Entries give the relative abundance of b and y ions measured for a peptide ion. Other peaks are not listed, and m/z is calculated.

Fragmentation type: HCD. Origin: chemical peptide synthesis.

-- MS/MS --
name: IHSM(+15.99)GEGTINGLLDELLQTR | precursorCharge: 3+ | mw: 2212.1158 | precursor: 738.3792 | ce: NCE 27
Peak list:
874.46=100 [y7]
987.55=69 [y8]
557.25=52 [b11²⁺]
517.31=51 [y4]
404.23=38 [y3]
1113.50=27 [b11]
630.39=25 [y5]
276.17=23 [y2]
759.44=22 [y6]
792.37=22 [b15²⁺]
829.35=19 [b8]
175.12=18 [y1]
942.43=17 [b9]
613.80=14 [b12²⁺]
494.28=13 [y8²⁺]
727.85=13 [b14²⁺]
848.91=12 [b16²⁺]
1226.58=12 [b12]
1056.48=9 [b10]
1100.63=9 [y9]
1271.70=8 [y11]
1157.65=7 [y10]
415.18=7 [b8²⁺]
251.15=6 [b2]

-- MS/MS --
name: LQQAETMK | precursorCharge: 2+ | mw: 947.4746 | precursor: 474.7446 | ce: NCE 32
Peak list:
707.34=100 [y6]
147.11=84 [y1]
242.15=78 [b2]
579.28=42 [y5]
278.15=40 [y2]
835.40=38 [y7]
379.20=36 [y3]

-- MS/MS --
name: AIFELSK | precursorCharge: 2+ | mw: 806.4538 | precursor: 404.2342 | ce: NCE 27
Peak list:
623.34=100 [y5]
347.23=28 [y3]
234.14=27 [y2]
185.13=26 [b2]
476.27=13 [y4]
147.11=5 [y1]
312.17=5 [y5²⁺]
736.42=4 [y6]
368.72=3 [y6²⁺]
332.20=1 [b3]
461.24=1 [b4]

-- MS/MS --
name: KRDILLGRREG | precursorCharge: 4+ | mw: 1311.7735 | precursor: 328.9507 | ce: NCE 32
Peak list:
344.20=100 [y6²⁺]
400.74=86 [y7²⁺]
192.11=39 [y5³⁺]
395.57=34 [y10³⁺]
457.28=28 [y8²⁺]
287.66=18 [y5²⁺]
400.23=12 [b3]
514.80=10 [y9²⁺]
361.18=8 [y3]
200.62=4 [b3²⁺]
574.31=3 [y5]
259.15=3 [y4²⁺]
285.20=3 [b2]
687.39=3 [y6]
513.31=2 [b4]

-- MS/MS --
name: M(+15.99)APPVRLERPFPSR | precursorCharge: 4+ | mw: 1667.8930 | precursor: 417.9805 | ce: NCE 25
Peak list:
484.28=100 [y12³⁺]
451.93=20 [y11³⁺]
507.96=17 [y13³⁺]
219.08=4 [b2]
603.32=2 [y5]
175.12=1 [y1]
359.20=1 [y3]
380.22=1 [y6²⁺]
677.39=1 [y11²⁺]
501.28=1 [y8²⁺]
419.58=1 [y10³⁺]
444.74=1 [y7²⁺]
302.17=1 [y5²⁺]
180.11=1 [y3²⁺]